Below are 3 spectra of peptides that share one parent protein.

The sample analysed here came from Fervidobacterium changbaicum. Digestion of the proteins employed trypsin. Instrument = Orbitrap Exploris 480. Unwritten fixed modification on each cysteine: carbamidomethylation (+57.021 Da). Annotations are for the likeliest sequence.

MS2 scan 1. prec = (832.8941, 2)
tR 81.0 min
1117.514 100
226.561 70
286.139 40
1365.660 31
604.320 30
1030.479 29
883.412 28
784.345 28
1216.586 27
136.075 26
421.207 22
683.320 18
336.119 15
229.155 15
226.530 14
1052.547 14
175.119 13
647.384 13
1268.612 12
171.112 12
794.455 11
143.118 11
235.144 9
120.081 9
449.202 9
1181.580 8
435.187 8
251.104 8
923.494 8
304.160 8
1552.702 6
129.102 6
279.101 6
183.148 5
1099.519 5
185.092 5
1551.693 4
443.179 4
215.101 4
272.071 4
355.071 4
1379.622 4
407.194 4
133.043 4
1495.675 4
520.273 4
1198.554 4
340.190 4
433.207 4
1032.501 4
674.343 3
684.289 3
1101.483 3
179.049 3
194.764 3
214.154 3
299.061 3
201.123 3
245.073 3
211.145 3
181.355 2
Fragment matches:
* 1117.514 = y9
* 286.139 = b3
* 1030.479 = y8
* 883.412 = y7
* 784.345 = y6
* 1216.586 = y10
* 136.075 = imm(Y)
* 421.207 = a4
* 336.119 = internal GDY
* 175.119 = y1
* 171.112 = b2
* 143.118 = a2
* 120.081 = imm(F)
* 449.202 = b4
* 435.187 = internal GDYV
* 251.104 = internal SY
* 304.160 = y2
* 1552.702 = y13 isotope
* 1551.693 = y13
* 433.207 = y3
* 201.123 = internal VT
Best hit: IGDYVSFVTSYEER (confidence 0.99)

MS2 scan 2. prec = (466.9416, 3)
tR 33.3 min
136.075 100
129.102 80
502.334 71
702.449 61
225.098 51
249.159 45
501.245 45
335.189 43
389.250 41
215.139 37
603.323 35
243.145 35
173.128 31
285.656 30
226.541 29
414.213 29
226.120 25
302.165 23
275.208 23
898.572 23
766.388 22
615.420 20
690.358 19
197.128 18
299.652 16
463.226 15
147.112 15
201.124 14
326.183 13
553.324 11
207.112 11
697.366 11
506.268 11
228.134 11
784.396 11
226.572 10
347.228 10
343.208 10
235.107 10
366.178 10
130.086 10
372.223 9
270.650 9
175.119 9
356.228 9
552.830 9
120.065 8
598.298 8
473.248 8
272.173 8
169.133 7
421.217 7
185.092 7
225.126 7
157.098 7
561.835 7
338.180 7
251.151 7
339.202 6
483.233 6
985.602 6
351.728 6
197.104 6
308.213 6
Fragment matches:
* 136.075 = imm(Y)
* 129.102 = y1-H2O
* 502.334 = y4
* 702.449 = y6
* 225.098 = internal HS
* 249.159 = a2
* 501.245 = b4
* 389.250 = y3
* 243.145 = internal NK
* 173.128 = internal SI-CO
* 414.213 = b3
* 275.208 = y2
* 898.572 = y8
* 766.388 = b7-H2O
* 615.420 = y5
* 197.128 = internal PV
* 299.652 = b5^2+
* 147.112 = y1
* 201.124 = internal SI
* 553.324 = y10-NH3^2+
* 697.366 = b6
* 228.134 = internal IN
* 784.396 = b7
* 130.086 = y1-NH3
* 372.223 = y3-NH3
* 356.228 = internal INK
* 552.830 = y10-H2O^2+
* 598.298 = b5
* 473.248 = a4
* 169.133 = internal PV-CO
* 421.217 = internal HSPV
* 185.092 = internal SP
* 157.098 = internal SP-CO
* 561.835 = y10^2+
* 338.180 = internal IHS
* 251.151 = internal IH
* 483.233 = b4-H2O
* 985.602 = y9
* 351.728 = y6^2+
* 197.104 = internal HS-CO
* 308.213 = y5^2+
Best hit: YIHSPVSIINKK (confidence 0.99)

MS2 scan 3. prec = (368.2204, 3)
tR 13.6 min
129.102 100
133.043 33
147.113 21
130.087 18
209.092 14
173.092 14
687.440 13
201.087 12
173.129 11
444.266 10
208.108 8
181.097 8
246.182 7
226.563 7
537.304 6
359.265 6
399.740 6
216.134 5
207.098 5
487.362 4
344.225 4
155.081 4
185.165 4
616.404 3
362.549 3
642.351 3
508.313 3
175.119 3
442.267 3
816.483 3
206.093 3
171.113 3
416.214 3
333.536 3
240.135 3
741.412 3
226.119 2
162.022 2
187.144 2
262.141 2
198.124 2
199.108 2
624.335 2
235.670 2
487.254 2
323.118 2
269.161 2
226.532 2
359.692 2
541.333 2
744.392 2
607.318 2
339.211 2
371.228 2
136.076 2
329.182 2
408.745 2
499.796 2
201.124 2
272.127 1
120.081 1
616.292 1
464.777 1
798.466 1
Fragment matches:
* 129.102 = y1-H2O
* 147.113 = y1
* 130.087 = y1-NH3
* 687.440 = y6
* 444.266 = y8^2+
* 246.182 = y2
* 359.265 = y3
* 399.740 = y7-H2O^2+
* 216.134 = b2
* 487.362 = y4
* 344.225 = y6^2+
* 616.404 = y5
* 362.549 = p-NH3^3+
* 508.313 = y9^2+
* 442.267 = internal AEKL
* 816.483 = y7
* 416.214 = b4
* 198.124 = b2-H2O
* 199.108 = b2-NH3
* 235.670 = y4-NH3^2+
* 487.254 = b5
* 269.161 = b3-H2O
* 744.392 = b7
* 339.211 = y9^3+
* 371.228 = internal EKL
* 329.182 = internal KAE
* 408.745 = y7^2+
* 499.796 = y9-NH3^2+
* 272.127 = internal AEA
* 616.292 = b6
* 798.466 = y7-H2O
Best hit: SKAEAEKLVK (confidence 0.99)

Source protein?
M42 family peptidase (CBS1_04250, A0ABX5QRI4).

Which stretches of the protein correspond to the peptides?
SKAEAEKLVK (136-145), IGDYVSFVTSYEER (146-159), YIHSPVSIINKK (306-317).

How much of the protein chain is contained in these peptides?
Covered: 36 of 335 residues = 11%.